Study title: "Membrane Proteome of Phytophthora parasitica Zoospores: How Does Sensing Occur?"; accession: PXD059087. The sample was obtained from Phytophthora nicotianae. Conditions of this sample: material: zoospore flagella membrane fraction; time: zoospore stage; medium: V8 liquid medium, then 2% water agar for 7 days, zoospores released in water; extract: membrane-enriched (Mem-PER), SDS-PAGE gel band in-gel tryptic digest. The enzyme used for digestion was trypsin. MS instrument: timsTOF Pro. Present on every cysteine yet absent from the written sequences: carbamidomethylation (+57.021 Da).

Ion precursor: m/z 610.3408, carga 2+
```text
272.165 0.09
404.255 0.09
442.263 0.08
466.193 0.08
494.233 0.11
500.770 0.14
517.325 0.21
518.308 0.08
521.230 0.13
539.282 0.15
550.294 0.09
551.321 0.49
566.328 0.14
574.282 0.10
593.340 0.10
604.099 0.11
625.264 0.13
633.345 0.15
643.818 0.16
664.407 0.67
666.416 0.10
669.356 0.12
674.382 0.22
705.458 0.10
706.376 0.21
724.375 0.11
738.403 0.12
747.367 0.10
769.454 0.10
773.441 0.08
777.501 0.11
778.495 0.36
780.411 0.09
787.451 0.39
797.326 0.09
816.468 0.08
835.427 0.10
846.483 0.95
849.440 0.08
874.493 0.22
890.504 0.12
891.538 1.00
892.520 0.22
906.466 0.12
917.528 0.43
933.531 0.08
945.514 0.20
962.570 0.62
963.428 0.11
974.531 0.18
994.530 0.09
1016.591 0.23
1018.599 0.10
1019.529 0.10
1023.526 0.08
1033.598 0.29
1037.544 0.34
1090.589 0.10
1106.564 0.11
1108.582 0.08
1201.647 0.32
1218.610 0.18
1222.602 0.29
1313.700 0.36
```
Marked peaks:
551.32,y(4)
664.41,y(5)
777.50,y(6)
891.54,y(7)
962.57,y(8)
1033.60,y(9)
669.36,b(7)
874.49,y(7)-NH3
1016.59,y(9)-NH3
Possible sequences:
1. DAAANLLYQIK - firm
Modified residues: none | Monoisotopic mass: 1218.6608 Da | Error: +5.1 ppm | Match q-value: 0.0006 | Measured neutral mass: 1218.667 Da | Stretches of unproven order: D1-A2, Y8-K11